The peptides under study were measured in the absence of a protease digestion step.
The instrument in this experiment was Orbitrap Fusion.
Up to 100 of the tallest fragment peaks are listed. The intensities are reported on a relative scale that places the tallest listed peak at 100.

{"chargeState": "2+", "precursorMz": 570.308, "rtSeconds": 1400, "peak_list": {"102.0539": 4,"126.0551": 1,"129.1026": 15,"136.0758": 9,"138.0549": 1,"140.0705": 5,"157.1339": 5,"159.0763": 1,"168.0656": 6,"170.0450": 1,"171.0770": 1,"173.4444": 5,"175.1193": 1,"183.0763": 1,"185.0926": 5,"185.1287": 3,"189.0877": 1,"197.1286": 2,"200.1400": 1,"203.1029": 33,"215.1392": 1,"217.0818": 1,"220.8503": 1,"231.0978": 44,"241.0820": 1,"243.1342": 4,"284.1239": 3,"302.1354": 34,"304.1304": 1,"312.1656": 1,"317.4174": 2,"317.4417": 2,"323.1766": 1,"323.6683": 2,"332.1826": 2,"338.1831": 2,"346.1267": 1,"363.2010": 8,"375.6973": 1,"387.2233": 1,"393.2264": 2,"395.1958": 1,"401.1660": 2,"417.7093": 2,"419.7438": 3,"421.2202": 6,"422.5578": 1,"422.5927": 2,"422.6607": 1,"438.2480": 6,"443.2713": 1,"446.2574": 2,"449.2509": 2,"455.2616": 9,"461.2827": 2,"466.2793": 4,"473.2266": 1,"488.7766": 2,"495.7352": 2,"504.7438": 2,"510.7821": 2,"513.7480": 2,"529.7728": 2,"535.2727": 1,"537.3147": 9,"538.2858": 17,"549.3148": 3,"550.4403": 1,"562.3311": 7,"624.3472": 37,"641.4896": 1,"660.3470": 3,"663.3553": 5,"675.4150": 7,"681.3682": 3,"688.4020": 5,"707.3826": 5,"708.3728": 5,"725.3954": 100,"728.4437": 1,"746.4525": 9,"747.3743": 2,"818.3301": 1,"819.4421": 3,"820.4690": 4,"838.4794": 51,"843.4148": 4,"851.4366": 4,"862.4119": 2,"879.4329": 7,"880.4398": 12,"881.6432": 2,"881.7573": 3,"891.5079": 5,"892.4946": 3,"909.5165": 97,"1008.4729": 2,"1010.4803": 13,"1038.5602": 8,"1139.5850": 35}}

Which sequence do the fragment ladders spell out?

Precursor m/z = 570.308, charge = 2+, neutral mass = 1138.601 Da.

Reading the y ions from the C-terminus, with water plus a proton (19.018) as the start:
y2 338.1831: +319.1653 = tentatively R + Y, order unknown
y3 466.2793: +128.0962 = K
y4 537.3147: +71.0354 = A
y5 624.3472: +87.0325 = S
y6 725.3954: +101.0482 = T
y7 838.4794: +113.0840 = L/I
y8 909.5165: +71.0371 = A
y9 1038.5602: +129.0437 = E
Last y ion to MH+: 101.05 = T

Starting from a proton (1.007), the b series reads from the N-terminus:
b2 231.0978: +230.0905 = tentatively E + T, or M + V, order unknown
b3 302.1354: +71.0376 = A

The steps fix TEALTSAK[gap 319.1653], where a mass stands for residues that they leave open. Any L could be I.

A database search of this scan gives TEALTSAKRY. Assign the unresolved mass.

Gap 319.1653 -> RY (319.164)
Its calculated mass is 1138.598 Da, and the precursor gives 1138.601.

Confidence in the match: 99%
Labelled peaks:
- y2, 338.1831
- y3, 466.2793
- y4, 537.3147
- y5, 624.3472
- y6, 725.3954
- y6++, 363.2010
- y7, 838.4794
- y7++, 419.7438
- y8, 909.5165
- y8++, 455.2616
- y9, 1038.5602
- b2, 231.0978
- b3, 302.1354
- y3-NH3, 449.2509
- y6-H2O, 707.3826
- y6-NH3, 708.3728
- y7-H2O, 820.4690
- y8-H2O, 891.5079
- y8-NH3, 892.4946
- y8-H2O++, 446.2574
- y9-H2O++, 510.7821
- b3-H2O, 284.1239
- a2, 203.1029
- internal AL-CO, 157.1339
- internal SA, 159.0763
- internal TS-H2O, 171.0770
- internal AL, 185.1287
- internal TS, 189.0877
- internal LT-H2O, 197.1286
- internal AK, 200.1400
- internal LT, 215.1392
- internal SAKR, 443.2713
- Imm-E, 102.0539
- Imm-Y, 136.0758